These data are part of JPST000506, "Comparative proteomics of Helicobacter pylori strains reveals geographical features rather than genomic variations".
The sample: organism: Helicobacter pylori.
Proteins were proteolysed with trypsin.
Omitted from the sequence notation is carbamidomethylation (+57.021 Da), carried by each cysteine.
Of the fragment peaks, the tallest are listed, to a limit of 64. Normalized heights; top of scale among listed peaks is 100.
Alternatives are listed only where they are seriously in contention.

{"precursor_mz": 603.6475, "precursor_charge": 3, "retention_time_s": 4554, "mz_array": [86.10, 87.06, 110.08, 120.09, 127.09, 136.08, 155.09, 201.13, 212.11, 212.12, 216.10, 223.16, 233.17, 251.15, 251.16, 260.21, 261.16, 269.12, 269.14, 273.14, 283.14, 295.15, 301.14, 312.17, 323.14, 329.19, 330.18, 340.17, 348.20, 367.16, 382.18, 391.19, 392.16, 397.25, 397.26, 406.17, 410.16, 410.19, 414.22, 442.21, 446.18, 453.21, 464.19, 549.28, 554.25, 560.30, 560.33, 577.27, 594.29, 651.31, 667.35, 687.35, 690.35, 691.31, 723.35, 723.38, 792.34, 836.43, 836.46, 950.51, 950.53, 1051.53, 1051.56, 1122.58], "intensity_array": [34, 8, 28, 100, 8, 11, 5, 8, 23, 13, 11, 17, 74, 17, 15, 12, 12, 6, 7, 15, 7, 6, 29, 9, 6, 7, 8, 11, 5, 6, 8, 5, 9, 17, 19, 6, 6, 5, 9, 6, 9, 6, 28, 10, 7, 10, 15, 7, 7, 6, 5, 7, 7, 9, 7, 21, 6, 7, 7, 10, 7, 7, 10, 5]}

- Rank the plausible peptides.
  FLSAGPNATNLYYHLK
Confidence: 99%
Not ruled out: -

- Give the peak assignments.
  233.17 a(2) | 464.19 int YYH | 723.38 y(5) | 397.25 y(3) | 560.33 y(4) | 261.16 b(2) | 340.17 int AGPN | 1051.56 y(8) | 950.51 y(7) | 414.22 int YHL | 330.18 b(3)-H2O | 687.35 b(7) | 283.14 int PNA | 836.46 y(6) | 269.12 int GPN | 348.20 b(3) | 391.19 int NLY | 1122.58 y(9) | 667.35 y(11)++